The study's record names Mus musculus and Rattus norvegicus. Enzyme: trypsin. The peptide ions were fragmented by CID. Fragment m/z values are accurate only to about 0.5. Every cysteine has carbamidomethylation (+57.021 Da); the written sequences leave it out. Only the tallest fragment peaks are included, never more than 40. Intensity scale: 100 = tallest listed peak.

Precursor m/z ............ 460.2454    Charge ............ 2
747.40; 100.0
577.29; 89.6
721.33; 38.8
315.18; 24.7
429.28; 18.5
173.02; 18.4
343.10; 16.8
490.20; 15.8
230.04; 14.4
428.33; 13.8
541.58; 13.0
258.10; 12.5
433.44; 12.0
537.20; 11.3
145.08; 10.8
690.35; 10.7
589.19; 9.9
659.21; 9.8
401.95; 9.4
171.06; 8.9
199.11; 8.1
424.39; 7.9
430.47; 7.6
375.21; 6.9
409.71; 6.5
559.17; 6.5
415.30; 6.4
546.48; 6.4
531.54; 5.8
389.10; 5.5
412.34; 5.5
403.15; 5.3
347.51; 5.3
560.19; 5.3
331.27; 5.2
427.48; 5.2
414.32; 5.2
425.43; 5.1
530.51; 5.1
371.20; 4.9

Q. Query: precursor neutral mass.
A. With 1.00728 as the proton mass, (m/z − 1.00728) × 2 = 918.476 Da.

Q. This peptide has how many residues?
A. Its length is 9 residues.

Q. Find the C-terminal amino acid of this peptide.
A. Arginine, written R.

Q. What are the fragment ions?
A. 375.21 -> y3 | 490.20 -> y4 | 577.29 -> y5 | 690.35 -> y6 | 747.40 -> y7 | 409.71 -> y8++ | 173.02 -> b2 | 230.04 -> b3 | 343.10 -> b4 | 559.17 -> y5-H2O | 412.34 -> b5-H2O | 145.08 -> a2 | 315.18 -> a4

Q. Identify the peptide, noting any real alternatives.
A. TAGLSDSIR (prob. 99%)